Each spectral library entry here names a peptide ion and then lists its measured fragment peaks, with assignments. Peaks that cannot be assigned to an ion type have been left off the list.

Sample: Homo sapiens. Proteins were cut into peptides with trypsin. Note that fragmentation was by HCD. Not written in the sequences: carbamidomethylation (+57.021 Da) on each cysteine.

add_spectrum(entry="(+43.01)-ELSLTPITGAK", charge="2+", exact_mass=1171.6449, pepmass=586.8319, masses=np.array([102.055, 129.103, 145.061, 147.113, 171.113, 173.056, 183.150, 199.108, 200.140, 201.124, 211.144, 215.139, 218.151, 258.146, 275.172, 286.140, 302.171, 312.192, 345.179, 355.162, 373.172, 376.219, 440.251, 468.246, 489.304, 568.347, 669.393, 687.405, 800.490, 869.510, 887.521, 1000.605]), heights=np.array([28, 19, 28, 4, 4, 100, 4, 3, 3, 5, 4, 19, 3, 4, 13, 35, 8, 3, 3, 51, 15, 35, 12, 13, 4, 3, 5, 65, 30, 10, 62, 13]), ann=["imm. E", "y1-H2O", "a1", "y1", "internal TP-CO", "b1", "internal PI-CO", "internal TP", "y2-H2O", "y2-NH3", "internal PI", "internal LT", "y2", "a2", "y3", "b2", "internal SLT", "internal LTP", "a3", "b3-H2O", "b3", "y4", "internal PITGA", "b4-H2O", "y5", "y6-H2O", "y7-H2O", "y7", "y8", "y9-H2O", "y9", "y10"])
P(correct): 99%

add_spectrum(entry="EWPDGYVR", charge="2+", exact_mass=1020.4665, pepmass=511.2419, masses=np.array([136.077, 158.094, 159.093, 175.120, 185.093, 213.088, 257.163, 274.189, 288.136, 298.121, 316.131, 320.163, 336.119, 344.674, 353.682, 433.173, 437.254, 477.252, 494.275, 591.287, 592.275, 609.303, 688.349, 706.357]), heights=np.array([17, 1, 8, 21, 9, 13, 5, 6, 21, 18, 3, 1, 2, 2, 20, 3, 2, 2, 100, 3, 3, 47, 3, 72]), ann=["imm. Y", "y1-NH3", "imm. W", "y1", "internal PD-CO", "internal PD", "y2-NH3", "y2", "a2", "b2-H2O", "b2", "internal GYV", "internal DGY", "y6-H2O 2+", "y6 2+", "internal PDGY", "y3", "y4-NH3", "y4", "y5-H2O", "y5-NH3", "y5", "y6-H2O", "y6"])
P(correct): 99%